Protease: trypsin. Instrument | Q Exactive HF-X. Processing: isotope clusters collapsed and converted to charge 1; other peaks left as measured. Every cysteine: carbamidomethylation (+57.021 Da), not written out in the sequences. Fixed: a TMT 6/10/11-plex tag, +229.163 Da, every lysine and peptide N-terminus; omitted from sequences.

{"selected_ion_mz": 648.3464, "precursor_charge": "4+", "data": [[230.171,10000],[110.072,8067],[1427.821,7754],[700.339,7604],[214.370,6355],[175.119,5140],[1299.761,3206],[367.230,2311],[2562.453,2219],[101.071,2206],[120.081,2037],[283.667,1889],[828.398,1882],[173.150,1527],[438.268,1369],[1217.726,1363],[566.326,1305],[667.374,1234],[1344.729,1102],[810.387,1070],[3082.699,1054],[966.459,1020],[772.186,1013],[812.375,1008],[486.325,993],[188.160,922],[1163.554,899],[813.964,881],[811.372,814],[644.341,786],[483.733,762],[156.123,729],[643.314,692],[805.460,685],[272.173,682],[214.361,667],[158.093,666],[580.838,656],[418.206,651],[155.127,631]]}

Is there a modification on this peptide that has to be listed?
None to report.

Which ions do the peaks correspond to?
175.119: y1 +R, 418.206: y3 +QD, 643.314: y6 +GPA, 700.339: y7 +G, 828.398: y8 +Q, 1163.554: y11 +PTH, 367.230: b1 +H, 438.268: b2 +A, 566.326: b3 +Q, 283.667: b3(2+), 667.374: b4 +T, 1299.761: b8, 1427.821: b9 +Q, 158.093: y1-NH3, 810.387: y8-H2O, 811.372: y8-NH3, 486.325: int. KQ, 101.071: imm. Q, 110.072: imm. H, 120.081: imm. F, 230.171: tag ion

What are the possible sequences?
HAQTFGAKQPTHQGGPAQDR [99%]

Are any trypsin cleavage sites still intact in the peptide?
1, located after K8.

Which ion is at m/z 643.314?
The ion observed at m/z 643.314 is y6. It represents the last 6 residues (GPAQDR), charge 1+.